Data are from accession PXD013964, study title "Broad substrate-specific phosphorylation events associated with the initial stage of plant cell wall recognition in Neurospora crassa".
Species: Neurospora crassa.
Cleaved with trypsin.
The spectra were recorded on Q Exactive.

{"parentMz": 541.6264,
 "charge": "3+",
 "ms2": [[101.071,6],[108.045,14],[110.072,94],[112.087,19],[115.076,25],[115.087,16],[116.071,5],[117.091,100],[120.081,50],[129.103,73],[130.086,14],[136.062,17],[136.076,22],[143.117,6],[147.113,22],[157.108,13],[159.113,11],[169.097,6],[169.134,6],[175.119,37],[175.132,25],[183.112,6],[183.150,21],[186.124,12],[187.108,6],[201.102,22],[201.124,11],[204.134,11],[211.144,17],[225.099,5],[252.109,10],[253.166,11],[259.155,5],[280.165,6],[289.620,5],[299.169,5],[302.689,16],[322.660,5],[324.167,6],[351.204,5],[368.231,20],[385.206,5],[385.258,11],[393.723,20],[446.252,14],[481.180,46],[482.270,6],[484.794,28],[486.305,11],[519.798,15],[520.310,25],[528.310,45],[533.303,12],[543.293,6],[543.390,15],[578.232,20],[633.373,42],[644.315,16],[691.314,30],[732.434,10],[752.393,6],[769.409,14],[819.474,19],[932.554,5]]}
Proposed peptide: HNNDPLLSVFTPIR
ID confidence: high
Competing matches: none
Calculated monoisotopic mass: 1621.8576 Da
Mass error: -0.2 ppm
Share of listed intensity explained: 37%
From protein: Sulfite reductase [NADPH] subunit beta (cys-4, Q7S8U6)
Residues the ladder does not order: H1-N2, N3-D4, P12-I13
Peak annotations: Imm-H at 110.072, Imm-R-NH3 at 112.087, Imm-F at 120.081, y1-H2O at 157.108, y1 at 175.119, b2 at 252.109, b5 2+ at 289.620, y3-NH3 at 368.231, y3 at 385.258, b4 at 481.180, y4 at 486.305, b5 at 578.232, y5 at 633.373, b6 at 691.314, y6 at 732.434, y7 at 819.474, y8 at 932.554